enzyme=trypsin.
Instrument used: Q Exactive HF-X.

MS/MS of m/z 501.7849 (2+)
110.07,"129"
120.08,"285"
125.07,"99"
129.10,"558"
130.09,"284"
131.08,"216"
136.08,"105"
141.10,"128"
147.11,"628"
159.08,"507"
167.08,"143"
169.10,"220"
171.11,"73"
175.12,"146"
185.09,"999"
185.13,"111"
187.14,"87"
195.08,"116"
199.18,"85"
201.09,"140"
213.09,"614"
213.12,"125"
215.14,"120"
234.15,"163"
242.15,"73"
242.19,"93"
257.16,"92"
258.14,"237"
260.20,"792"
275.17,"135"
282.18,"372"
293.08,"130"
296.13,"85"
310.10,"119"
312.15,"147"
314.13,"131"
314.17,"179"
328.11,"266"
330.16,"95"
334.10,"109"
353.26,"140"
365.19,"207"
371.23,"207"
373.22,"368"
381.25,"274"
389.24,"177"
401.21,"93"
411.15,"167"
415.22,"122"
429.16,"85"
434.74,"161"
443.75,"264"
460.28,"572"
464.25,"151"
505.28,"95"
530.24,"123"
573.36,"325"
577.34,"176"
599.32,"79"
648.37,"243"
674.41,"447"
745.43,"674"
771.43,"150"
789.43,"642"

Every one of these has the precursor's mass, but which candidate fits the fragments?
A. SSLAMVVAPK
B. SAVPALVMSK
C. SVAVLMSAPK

B. For the b and y ions, the match counts are 1 for A, 10 for B and 4 for C.

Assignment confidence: 99%
Peak annotations: y1 147.11 | y2 234.15 | y3 365.19 | y4 464.25 | y5 577.34 | y6 648.37 | y7 745.43 | y7^2+ 373.22 | b2 159.08 | b3 258.14 | y1-18 129.10 | y1-17 130.09 | a2 131.08 | PAL internal 282.18 | VPAL internal 381.25 | PALVMS internal 599.32